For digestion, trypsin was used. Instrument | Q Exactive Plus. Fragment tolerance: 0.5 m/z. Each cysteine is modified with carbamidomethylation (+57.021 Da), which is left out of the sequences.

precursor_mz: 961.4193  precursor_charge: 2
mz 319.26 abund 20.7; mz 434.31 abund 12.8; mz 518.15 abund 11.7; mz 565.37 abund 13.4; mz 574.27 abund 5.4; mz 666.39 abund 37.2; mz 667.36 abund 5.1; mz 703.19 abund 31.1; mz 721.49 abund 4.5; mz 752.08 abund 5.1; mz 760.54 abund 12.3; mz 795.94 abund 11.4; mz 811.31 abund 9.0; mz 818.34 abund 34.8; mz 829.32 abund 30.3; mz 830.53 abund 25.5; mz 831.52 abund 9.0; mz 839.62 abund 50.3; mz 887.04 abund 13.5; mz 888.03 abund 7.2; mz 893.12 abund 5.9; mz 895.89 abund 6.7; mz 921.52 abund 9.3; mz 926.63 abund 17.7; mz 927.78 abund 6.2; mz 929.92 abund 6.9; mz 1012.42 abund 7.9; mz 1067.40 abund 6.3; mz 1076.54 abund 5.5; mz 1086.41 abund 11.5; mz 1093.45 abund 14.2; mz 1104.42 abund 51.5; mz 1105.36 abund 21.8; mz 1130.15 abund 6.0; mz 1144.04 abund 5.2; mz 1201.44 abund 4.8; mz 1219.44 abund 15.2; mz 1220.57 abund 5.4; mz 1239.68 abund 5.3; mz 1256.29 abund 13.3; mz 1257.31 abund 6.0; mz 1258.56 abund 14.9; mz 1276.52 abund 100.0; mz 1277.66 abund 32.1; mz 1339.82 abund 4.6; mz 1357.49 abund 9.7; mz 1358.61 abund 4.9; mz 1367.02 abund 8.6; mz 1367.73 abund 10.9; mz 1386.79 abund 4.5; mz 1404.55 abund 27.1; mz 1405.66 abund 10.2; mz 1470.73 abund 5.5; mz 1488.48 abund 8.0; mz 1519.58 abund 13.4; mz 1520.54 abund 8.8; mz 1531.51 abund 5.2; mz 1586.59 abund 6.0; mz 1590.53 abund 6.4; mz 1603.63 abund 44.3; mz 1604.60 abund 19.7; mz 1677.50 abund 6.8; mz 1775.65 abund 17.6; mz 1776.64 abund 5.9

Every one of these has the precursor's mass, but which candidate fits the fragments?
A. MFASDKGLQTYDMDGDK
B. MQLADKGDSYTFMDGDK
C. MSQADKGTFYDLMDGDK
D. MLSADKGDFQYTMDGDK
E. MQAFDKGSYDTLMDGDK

Which one? D, MLSADKGDFQYTMDGDK.

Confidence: 0.99
Labelled peaks: 319.26 = y3, 434.31 = y4, 518.15 = b5, 565.37 = y5, 666.39 = y6, 667.36 = y6 M+1, 703.19 = b7 or y12 2+, 760.54 = y13 2+, 795.94 = y14 2+, 811.31 = y7-H2O, 818.34 = b8, 829.32 = y7, 839.62 = y15 2+, 887.04 = y16-H2O 2+, 895.89 = y16 2+, 1076.54 = b10-NH3, 1086.41 = y9-H2O, 1093.45 = b10, 1104.42 = y9, 1105.36 = y9 M+1, 1201.44 = y10-H2O, 1219.44 = y10, 1220.57 = y10 M+1, 1276.52 = y11, 1277.66 = y11 M+1, 1357.49 = b12, 1358.61 = b12 M+1, 1404.55 = y12, 1405.66 = y12 M+1, 1470.73 = b13-H2O, 1488.48 = b13, 1519.58 = y13, 1520.54 = y13 M+1, 1586.59 = b14-NH3, 1590.53 = y14, 1603.63 = b14, 1604.60 = b14 M+1, 1775.65 = b16, 1776.64 = b16 M+1